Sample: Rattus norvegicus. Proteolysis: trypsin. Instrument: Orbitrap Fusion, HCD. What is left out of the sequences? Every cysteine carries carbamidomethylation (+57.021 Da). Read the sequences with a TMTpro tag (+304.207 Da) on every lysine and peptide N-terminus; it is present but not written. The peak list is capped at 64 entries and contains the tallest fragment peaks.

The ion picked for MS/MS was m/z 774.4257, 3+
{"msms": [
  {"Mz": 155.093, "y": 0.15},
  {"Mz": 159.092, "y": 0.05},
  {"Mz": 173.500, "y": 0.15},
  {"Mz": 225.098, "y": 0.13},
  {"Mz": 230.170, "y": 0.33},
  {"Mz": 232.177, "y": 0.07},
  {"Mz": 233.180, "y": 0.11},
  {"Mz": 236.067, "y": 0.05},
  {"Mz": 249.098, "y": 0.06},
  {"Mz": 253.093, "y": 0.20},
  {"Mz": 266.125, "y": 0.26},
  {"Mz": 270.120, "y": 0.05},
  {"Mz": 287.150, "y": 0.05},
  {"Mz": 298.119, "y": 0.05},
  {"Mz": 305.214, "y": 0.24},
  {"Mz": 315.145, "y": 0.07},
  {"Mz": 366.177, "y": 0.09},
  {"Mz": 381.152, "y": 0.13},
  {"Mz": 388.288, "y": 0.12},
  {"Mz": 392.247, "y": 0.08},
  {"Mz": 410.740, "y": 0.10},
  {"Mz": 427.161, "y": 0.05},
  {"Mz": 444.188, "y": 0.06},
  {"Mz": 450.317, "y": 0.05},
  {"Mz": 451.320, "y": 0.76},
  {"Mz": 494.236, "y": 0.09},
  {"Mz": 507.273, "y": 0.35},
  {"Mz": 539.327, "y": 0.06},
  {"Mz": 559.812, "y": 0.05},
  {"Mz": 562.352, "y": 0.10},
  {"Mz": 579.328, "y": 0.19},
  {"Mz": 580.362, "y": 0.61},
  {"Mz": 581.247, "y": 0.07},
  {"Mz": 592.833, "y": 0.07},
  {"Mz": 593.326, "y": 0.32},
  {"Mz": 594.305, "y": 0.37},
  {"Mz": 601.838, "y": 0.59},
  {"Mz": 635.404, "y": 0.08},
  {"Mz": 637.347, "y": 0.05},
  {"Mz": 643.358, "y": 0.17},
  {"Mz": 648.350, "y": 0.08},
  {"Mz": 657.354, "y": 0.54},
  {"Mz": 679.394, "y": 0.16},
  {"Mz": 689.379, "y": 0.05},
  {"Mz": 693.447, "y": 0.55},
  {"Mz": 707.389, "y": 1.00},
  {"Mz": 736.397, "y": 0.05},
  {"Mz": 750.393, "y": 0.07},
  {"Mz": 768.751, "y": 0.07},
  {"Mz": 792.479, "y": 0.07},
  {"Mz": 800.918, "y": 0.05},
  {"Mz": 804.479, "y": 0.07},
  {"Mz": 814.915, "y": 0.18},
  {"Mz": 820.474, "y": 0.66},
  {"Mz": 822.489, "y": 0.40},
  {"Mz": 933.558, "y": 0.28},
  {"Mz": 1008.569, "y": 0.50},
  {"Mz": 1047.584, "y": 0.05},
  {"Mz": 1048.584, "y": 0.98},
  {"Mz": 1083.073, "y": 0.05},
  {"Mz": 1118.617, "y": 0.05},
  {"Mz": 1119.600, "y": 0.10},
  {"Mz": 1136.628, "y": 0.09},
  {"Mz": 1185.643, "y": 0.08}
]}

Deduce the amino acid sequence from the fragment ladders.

Given a precursor m/z of 774.4257 and a charge of 3+, the neutral mass equals 2320.255 Da.

y ladder from the C-terminus, baseline water + proton = 19.018:
y1 451.320: +432.302 = K(+304.21)
y2 580.362: +129.042 = E
y3 693.447: +113.085 = L/I
y4 822.489: +129.042 = E
y5 1008.569: +186.080 = W
y6 1136.628: +128.059 = Q
From the end of the y ladder to the whole peptide (MH+): 1184.63 = residues left unassigned

b series, read from the N-terminus, beginning at a proton (1.007):
b1 392.247: +391.240 = S with the terminal +304.21
b2 507.273: +115.026 = D
b3 594.305: +87.032 = S
b4 707.389: +113.084 = L/I
b5 820.474: +113.085 = L/I
b6 933.558: +113.084 = L/I
b7 1048.584: +115.026 = D
b8 1185.643: +137.059 = H

The peptide assignment is SDSLILDHQWELEK, for which the calculated mass is 2320.256 Da. Caveat: nothing in these steps tells L from I.

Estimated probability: 99%
Interpreted peaks:
y1: 451.320
y2: 580.362
y3: 693.447
y4: 822.489
y5: 1008.569
y6: 1136.628
y7++: 637.347
b1: 392.247
b2: 507.273
b3: 594.305
b4: 707.389
b5: 820.474
b6: 933.558
b7: 1048.584
b8: 1185.643
b8++: 593.326
b9++: 657.354
b10++: 750.393
b11++: 814.915
y2-H2O: 562.352
y4-H2O: 804.479
y6-H2O: 1118.617
y6-NH3: 1119.600
y6-H2O++: 559.812
b4-H2O: 689.379
b9-H2O++: 648.350
a4: 679.394
a5: 792.479
precursor-NH3+++: 768.751
int. DH-CO: 225.098
int. DH: 253.093
int. HQ: 266.125
int. QW-CO: 287.150
int. QW: 315.145
int. LDH: 366.177
int. DHQ: 381.152
int. QWE: 444.188
int. LDHQ: 494.236
int. HQWE: 581.247
W immonium: 159.092
tag ion: 305.214